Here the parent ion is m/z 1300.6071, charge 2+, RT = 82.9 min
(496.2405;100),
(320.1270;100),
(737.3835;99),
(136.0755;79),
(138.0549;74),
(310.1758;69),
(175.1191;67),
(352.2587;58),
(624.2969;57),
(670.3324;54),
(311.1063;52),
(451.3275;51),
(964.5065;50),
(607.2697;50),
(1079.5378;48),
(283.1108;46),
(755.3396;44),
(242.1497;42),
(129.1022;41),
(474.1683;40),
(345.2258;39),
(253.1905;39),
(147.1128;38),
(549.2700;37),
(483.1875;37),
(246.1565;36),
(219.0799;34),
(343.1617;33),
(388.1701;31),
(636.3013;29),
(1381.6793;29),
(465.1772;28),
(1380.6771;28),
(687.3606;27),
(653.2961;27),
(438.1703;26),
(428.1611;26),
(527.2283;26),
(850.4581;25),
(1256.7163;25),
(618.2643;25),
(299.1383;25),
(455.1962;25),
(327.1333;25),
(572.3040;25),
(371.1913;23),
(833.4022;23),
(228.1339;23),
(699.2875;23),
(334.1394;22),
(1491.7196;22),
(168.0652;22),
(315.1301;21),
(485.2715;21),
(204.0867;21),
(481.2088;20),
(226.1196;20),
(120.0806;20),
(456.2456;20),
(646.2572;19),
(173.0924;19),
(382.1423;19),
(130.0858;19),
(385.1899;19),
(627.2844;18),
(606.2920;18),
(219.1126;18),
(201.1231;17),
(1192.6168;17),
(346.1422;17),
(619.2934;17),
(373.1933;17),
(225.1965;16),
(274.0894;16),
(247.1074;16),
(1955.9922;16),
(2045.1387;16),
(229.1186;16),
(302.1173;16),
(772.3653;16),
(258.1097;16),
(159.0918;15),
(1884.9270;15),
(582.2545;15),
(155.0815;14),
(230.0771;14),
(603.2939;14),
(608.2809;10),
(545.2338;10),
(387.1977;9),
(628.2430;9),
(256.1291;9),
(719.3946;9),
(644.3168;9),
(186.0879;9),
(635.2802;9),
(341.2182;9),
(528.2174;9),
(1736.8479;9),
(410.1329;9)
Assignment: TAM[+15.9949]YYAFDIQGMIDNILQGEYK
Conf.: 0.99
Modified residues: oxidation on M3
Precursor error: +0.8 ppm
Matched intensity: 46%
Protein's organism: Treponema denticola
Measured neutral mass: 2599.200 Da
Residues whose order the peaks leave open: T1-A2, A6-F7, D8-Q10, G11-M12, G19-E20
Peak assignments:
496.2405 → y4
320.1270 → b3
737.3835 → y6
136.0755 → imm Y
310.1758 → y2
624.2969 → y5
964.5065 → y8
607.2697 → y5-17
1079.5378 → y9
129.1022 → y1-18
474.1683 → internal-M[+15.9949]YY
147.1128 → y1
483.1875 → b4
343.1617 → internal-IDN
1381.6793 → y12 M+1
465.1772 → b4-18
1380.6771 → y12
653.2961 → b6-64
850.4581 → y7
455.1962 → a4
699.2875 → b6-18
334.1394 → internal-AFD
1491.7196 → y13-17
315.1301 → internal-QGE
120.0806 → imm F
456.2456 → internal-IDNI
646.2572 → b5
173.0924 → b2
382.1423 → internal-AM[+15.9949]Y
130.0858 → y1-17
606.2920 → y5-18
1192.6168 → y10
302.1173 → b3-18
582.2545 → b5-64
155.0815 → b2-18
628.2430 → b5-18
256.1291 → b3-64
341.2182 → internal-NIL
1736.8479 → y15

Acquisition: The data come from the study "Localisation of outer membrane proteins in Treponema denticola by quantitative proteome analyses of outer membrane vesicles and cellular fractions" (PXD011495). This sample is of Treponema denticola ATCC 35405 origin. Recorded for this sample: strain: ATCC 35405. The peptides result from digestion with trypsin. Acquisition was done on Q Exactive.